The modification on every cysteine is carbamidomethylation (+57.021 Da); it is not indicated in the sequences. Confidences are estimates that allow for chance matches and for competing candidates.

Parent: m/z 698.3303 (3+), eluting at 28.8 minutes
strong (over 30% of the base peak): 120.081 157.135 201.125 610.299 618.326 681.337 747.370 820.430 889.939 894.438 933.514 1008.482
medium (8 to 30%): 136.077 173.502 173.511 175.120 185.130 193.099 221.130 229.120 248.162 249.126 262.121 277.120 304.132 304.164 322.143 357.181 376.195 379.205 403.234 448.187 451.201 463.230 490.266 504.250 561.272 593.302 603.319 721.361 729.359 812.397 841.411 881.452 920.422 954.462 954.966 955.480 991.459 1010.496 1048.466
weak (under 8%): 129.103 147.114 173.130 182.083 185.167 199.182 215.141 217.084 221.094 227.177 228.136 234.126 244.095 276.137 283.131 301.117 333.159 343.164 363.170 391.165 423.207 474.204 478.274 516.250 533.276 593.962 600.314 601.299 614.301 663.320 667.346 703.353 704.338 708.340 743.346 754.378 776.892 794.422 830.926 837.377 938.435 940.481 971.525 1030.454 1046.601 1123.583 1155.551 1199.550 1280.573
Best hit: FGQDLFETFNFEQSVER
Estimated probability: 99%
Alternatives: none
Chemical formula: C95H133N23O31
Monoisotopic mass: 2091.9538 Da
Precursor error: +7.3 ppm
Bonds covered: 14 of 16
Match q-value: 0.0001
Protein match: Argininosuccinate lyase (ARG4, P04076)
Location: 423-439
Protein's organism: Saccharomyces cerevisiae
Matched peaks:
120.081: immonium F
618.326: y(5)
747.370: y(6)
894.438: y(7)
1008.482: y(8)
490.266: y(4)
357.181: internal QDL
175.120: y(1)
504.250: internal QDLF
561.272: b(5)
448.187: b(4)
304.164: y(2)
991.459: y(8)-NH3
920.422: b(8)-H2O
729.359: y(6)-H2O
403.234: y(3)
1155.551: y(9)
708.340: b(6)
601.299: y(5)-NH3
938.435: b(8)
301.117: internal GQD
1199.550: b(10)
533.276: a(5)
600.314: y(5)-H2O
837.377: b(7)
391.165: internal NFE
333.159: b(3)
363.170: internal TFN

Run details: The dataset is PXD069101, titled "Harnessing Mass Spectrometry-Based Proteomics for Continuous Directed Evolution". Sample source (organism): Saccharomyces cerevisiae. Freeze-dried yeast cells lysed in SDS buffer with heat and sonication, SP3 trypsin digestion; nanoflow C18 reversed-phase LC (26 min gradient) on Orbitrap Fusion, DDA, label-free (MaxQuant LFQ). Conditions of this sample: method: nano C18 LC, Orbitrap Fusion DDA, label-free. The proteins had been digested by trypsin. Fragmentation mode: HCD.